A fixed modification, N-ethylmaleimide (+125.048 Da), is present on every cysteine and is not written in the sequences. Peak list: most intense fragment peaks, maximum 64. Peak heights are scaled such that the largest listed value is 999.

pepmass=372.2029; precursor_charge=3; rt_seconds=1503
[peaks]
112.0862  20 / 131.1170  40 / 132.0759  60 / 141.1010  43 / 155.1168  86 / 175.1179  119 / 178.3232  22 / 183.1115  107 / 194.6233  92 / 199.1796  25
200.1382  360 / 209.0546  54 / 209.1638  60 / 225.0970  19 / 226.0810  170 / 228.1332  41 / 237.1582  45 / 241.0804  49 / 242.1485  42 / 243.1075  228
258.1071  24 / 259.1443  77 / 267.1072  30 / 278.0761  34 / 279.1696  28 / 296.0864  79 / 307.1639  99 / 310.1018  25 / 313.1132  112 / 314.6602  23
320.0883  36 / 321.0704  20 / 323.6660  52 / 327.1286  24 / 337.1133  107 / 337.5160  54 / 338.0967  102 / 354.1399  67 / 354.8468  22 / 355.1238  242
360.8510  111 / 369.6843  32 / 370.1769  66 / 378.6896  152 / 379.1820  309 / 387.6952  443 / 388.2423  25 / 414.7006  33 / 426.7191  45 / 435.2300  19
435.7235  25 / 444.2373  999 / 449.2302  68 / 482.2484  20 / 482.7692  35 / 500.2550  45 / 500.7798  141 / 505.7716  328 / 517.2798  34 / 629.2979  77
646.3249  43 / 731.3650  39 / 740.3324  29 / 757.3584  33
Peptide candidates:
1) NLLQEEGRR, probability 99%
Mods: none; Precursor mass error: -2.0 ppm; Intensity explained: 52%; Bond coverage: 7 of 8; Cleavage: one end was not made by the enzyme
Interpreted peaks: 112.0862 imm(R-NH3) | 175.1179 y1 | 194.6233 y3++ | 200.1382 a2 | 228.1332 b2 | 242.1485 internal-LQ | 258.1071 internal-QE | 259.1443 y4++ | 314.6602 y5-H2O++ | 323.6660 y5++ | 378.6896 y6-H2O++ | 379.1820 y6-NH3++ | 387.6952 y6++ | 388.2423 y3 | 435.2300 y7-H2O++ | 435.7235 y7-NH3++ | 444.2373 y7++ | 500.2550 y4-NH3 | 500.7798 y8++ | 517.2798 y4 | 629.2979 y5-NH3 | 646.3249 y5 | 757.3584 y6-NH3

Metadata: Species in the dataset: Yarrowia lipolytica and Rhodotorula toruloides. Recorded for this sample: strain: IFO0880; material: cells; method: label-free data-dependent acquisition, Orbitrap Fusion Lumos. Digestion enzyme: trypsin. Fragmentation by HCD.